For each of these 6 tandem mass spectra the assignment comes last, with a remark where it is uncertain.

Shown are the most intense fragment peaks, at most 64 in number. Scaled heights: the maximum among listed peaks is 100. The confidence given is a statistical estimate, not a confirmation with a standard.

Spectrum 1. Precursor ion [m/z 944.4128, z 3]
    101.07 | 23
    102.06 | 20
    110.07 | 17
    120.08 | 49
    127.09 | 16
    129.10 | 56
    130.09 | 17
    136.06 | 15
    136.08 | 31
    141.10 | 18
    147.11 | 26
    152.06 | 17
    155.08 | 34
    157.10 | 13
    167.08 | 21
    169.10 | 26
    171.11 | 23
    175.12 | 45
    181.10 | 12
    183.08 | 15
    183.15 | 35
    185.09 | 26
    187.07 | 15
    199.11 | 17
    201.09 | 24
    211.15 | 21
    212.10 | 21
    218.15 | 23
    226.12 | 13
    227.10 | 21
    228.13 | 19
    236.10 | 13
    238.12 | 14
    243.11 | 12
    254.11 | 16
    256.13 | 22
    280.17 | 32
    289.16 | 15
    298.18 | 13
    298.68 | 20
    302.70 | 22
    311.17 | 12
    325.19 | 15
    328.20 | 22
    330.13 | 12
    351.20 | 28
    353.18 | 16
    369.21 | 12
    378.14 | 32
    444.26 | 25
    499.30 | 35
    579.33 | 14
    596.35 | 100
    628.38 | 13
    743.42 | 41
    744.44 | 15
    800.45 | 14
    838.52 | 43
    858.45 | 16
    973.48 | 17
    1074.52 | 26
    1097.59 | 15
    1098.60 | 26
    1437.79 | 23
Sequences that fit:
1. FGNQGNSGQTSQT[Phospho]PSSVTDDFPPLNR - very weak, 30%
2. FGNQGNSGQTSQTPSS[Phospho]VTDDFPPLNR - very weak, 20%
3. FGNQGNSGQTSQTPS[Phospho]SVTDDFPPLNR - very weak, 20%
4. FGNQGNS[Phospho]GQTSQTPSSVTDDFPPLNR - very weak, 10%
The site of the modification is ambiguous.
Peak assignments for the first candidate:
175.12	y(1)
289.16	y(2)
499.30	y(4)
596.35	y(5)
298.68	y(5) 2+
743.42	y(6)
858.45	y(7)
973.48	y(8)
1074.52	y(9)
579.33	y(5)-NH3
325.19	internal PLN
101.07	imm(Q)
120.08	imm(F)

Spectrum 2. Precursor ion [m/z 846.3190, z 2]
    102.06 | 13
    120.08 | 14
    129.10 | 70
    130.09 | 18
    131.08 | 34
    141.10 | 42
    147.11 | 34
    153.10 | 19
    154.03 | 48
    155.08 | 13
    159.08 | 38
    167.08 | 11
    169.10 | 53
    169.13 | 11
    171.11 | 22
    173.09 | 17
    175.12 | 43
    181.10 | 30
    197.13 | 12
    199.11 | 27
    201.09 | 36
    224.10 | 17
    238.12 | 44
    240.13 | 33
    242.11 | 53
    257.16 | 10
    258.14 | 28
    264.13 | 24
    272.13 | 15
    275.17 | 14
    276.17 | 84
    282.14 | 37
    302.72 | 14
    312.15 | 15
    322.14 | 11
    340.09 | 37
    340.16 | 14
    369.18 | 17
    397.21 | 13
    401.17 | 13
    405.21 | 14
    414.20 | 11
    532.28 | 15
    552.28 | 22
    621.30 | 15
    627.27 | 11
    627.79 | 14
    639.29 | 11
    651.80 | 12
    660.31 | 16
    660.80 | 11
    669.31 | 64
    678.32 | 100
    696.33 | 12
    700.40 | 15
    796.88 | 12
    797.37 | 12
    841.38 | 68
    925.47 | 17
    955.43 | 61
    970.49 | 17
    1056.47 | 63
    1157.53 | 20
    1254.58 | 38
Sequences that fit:
1. SAT[Phospho]PTTNYGS[Phospho]FETR - strong, 95%
2. S[Phospho]ATPTTNYGS[Phospho]FETR - very weak, 5%
The site of the modification is ambiguous.
Error: -2.5 ppm
Explained intensity: 47%
Peak assignments for the first candidate:
175.12	y(1)
276.17	y(2)
405.21	y(3)
552.28	y(4)
159.08	b(2)
340.09	b(3)
621.30	y(5)-H3PO4
678.32	y(6)-H3PO4
841.38	y(7)-H3PO4
955.43	y(8)-H3PO4
1056.47	y(9)-H3PO4
1157.53	y(10)-H3PO4
1254.58	y(11)-H3PO4
627.79	y(11)-H3PO4 2+
242.11	b(3)-H3PO4
131.08	a(2)
171.11	internal PT-CO
181.10	internal PT-H2O
199.11	internal PT
414.20	internal PTTN
102.06	imm(E)
120.08	imm(F)

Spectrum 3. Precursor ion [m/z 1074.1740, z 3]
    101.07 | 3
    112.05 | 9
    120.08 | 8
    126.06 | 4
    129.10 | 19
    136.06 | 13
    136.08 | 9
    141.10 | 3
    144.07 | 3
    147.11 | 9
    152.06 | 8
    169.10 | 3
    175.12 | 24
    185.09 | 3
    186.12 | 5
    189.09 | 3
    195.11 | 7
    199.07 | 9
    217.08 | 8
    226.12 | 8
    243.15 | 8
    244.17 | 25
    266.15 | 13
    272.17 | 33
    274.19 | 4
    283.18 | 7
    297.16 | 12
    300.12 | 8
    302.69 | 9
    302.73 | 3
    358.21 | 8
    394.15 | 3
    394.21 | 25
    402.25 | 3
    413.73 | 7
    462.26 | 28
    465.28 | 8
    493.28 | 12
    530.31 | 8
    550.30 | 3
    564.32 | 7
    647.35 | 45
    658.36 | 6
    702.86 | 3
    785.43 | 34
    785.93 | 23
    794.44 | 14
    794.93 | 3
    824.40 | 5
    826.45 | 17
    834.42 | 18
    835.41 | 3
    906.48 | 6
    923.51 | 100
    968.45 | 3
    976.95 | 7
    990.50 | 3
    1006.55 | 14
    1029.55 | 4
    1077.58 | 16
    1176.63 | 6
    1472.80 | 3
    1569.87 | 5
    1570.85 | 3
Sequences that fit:
1. KNS[Phospho]TLSITSNANNQPPAQVAT[Phospho]PPAQQQVR - weak, 45%
2. KNST[Phospho]LSITSNANNQPPAQVAT[Phospho]PPAQQQVR - very weak, 25%
3. KNSTLS[Phospho]ITSNANNQPPAQVAT[Phospho]PPAQQQVR - very weak, 20%
The site of the modification is ambiguous.
Peak assignments for the first candidate:
175.12	y(1)
274.19	y(2)
402.25	y(3)
530.31	y(4)
658.36	y(5)
826.45	y(7)
413.73	y(7) 2+
923.51	y(8)
462.26	y(8) 2+
834.42	y(15) 2+
243.15	b(2)
824.40	b(7)
906.48	y(8)-NH3
1006.55	y(9)-H3PO4
1077.58	y(10)-H3PO4
1472.80	y(14)-H3PO4
1569.87	y(15)-H3PO4
785.43	y(15)-H3PO4 2+
226.12	b(2)-NH3
550.30	b(11)-H3PO4 2+
141.10	internal PA-CO
169.10	internal PA
189.09	internal TS
195.11	internal PP
266.15	internal PPA
297.16	internal PAQ
394.21	internal QPPA
493.28	internal PPAQV
564.32	internal PPAQVA
101.07	imm(Q)

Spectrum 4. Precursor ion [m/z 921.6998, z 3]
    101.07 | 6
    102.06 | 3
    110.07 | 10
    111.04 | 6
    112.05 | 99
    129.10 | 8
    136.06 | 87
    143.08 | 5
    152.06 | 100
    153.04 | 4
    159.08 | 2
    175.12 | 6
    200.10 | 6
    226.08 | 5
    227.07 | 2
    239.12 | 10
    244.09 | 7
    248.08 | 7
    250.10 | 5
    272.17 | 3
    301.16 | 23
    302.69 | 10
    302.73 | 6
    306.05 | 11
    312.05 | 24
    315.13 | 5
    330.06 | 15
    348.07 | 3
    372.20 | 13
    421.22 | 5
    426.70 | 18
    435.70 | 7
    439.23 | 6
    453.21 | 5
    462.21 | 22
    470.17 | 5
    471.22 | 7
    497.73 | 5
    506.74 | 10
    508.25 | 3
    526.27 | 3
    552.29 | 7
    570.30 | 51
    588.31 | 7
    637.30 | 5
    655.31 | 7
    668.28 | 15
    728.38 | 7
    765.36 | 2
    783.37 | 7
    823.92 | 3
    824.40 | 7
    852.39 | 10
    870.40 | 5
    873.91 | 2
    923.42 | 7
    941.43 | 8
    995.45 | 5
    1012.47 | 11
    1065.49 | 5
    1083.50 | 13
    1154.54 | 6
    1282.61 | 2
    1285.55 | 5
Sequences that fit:
1. HTSISEQSAAAAQDSGS[Phospho]DNGTPTAGS[Phospho]R - weak, 55%
2. HTSISEQSAAAAQDS[Phospho]GSDNGTPTAGS[Phospho]R - weak, 40%
The site of the modification is ambiguous.
Peak assignments for the first candidate:
175.12	y(1)
470.17	y(4)
668.28	y(6)
239.12	b(2)
439.23	b(4)
526.27	b(5)
655.31	b(6)
783.37	b(7)
870.40	b(8)
435.70	b(8) 2+
941.43	b(9)
471.22	b(9) 2+
1012.47	b(10)
506.74	b(10) 2+
1083.50	b(11)
1154.54	b(12)
1282.61	b(13)
301.16	y(3)-H3PO4
372.20	y(4)-H3PO4
570.30	y(6)-H3PO4
728.38	y(8)-H3PO4
421.22	b(4)-H2O
508.25	b(5)-H2O
637.30	b(6)-H2O
765.36	b(7)-H2O
852.39	b(8)-H2O
426.70	b(8)-H2O 2+
923.42	b(9)-H2O
462.21	b(9)-H2O 2+
995.45	b(10)-NH3
497.73	b(10)-H2O 2+
1065.49	b(11)-H2O
143.08	internal AA
159.08	internal SA
200.10	internal AQ
244.09	internal QD
315.13	internal AQD
101.07	imm(Q)
102.06	imm(E)
110.07	imm(H)

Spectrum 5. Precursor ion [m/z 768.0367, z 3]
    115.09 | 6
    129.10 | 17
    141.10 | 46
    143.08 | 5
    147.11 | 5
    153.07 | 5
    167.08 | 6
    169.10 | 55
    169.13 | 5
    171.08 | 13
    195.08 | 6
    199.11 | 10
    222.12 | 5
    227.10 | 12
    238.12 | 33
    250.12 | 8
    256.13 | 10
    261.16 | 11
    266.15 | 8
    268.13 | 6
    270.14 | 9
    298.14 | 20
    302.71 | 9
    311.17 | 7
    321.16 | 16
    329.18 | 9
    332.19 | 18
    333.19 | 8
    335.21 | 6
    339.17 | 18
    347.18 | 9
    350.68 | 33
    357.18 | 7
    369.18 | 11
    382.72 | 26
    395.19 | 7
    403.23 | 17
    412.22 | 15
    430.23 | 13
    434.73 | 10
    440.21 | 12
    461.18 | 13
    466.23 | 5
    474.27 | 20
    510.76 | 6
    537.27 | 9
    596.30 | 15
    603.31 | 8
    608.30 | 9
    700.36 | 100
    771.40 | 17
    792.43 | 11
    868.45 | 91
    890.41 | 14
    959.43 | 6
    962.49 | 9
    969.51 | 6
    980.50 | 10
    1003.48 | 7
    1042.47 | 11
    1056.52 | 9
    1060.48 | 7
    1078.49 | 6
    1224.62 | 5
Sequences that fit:
1. KAETPS[Phospho]PVSTPASTPAPEAAAGGK - strong, 95%
Error: -0.3 ppm
Explained intensity: 81%
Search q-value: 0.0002
Peak assignments:
147.11	y(1)
261.16	y(3)
332.19	y(4)
403.23	y(5)
474.27	y(6)
603.31	y(7)
700.36	y(8)
350.68	y(8) 2+
771.40	y(9)
868.45	y(10)
434.73	y(10) 2+
969.51	y(11)
1056.52	y(12)
1224.62	y(14)
329.18	b(3)
430.23	b(4)
890.41	b(8)
1078.49	b(10)
129.10	y(1)-H2O
311.17	b(3)-H2O
412.22	b(4)-H2O
596.30	b(6)-H3PO4
347.18	b(7)-H3PO4 2+
792.43	b(8)-H3PO4
959.43	b(9)-H2O
980.50	b(10)-H3PO4
1060.48	b(10)-H2O
115.09	internal AA-CO
141.10	internal PA-CO
143.08	internal AA
169.10	internal PA
199.11	internal TP
227.10	internal PE
238.12	internal PAS-H2O
256.13	internal PAS
266.15	internal PAP
270.14	internal TPA
298.14	internal APE
357.18	internal STPA
369.18	internal APEA
395.19	internal PAPE
440.21	internal PEAAA
461.18	internal PS[Phospho]PV
466.23	internal PAPEA
537.27	internal PAPEAA

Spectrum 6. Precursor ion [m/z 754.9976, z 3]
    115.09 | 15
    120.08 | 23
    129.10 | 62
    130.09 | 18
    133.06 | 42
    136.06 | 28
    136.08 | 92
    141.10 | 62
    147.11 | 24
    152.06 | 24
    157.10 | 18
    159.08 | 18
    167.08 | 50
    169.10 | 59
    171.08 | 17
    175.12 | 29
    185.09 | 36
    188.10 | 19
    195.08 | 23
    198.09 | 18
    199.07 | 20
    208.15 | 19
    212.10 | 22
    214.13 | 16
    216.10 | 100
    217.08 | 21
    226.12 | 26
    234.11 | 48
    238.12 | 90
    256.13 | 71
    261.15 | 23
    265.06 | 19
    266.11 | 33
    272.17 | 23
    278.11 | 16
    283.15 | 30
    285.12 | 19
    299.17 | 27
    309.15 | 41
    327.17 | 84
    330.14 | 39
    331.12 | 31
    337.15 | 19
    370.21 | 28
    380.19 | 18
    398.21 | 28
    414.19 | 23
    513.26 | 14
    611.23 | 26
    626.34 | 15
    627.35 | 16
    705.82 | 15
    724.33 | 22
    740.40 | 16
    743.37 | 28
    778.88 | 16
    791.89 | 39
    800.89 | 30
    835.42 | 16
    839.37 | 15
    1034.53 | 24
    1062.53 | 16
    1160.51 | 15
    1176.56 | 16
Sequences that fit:
1. APSAAPS[Phospho]PAAS[Phospho]STSLRDQFNK - very weak, 20%
2. APSAAPS[Phospho]PAASS[Phospho]TSLRDQFNK - very weak, 15%
3. APSAAPSPAAS[Phospho]S[Phospho]TSLRDQFNK - very weak, 10%
4. APSAAPSPAAS[Phospho]STS[Phospho]LRDQFNK - very weak, 10%
The site of the modification is ambiguous.
Peak assignments for the first candidate:
147.11	y(1)
261.15	y(2)
169.10	b(2)
256.13	b(3)
327.17	b(4)
398.21	b(5)
129.10	y(1)-H2O
130.09	y(1)-NH3
238.12	b(3)-H2O
309.15	b(4)-H2O
380.19	b(5)-H2O
141.10	a(2)
299.17	a(4)
370.21	a(5)
120.08	imm(F)

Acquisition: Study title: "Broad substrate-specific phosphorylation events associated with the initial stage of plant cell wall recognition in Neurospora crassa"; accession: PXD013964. This sample is of Neurospora crassa origin. Digestion protease: trypsin. MS used: Q Exactive.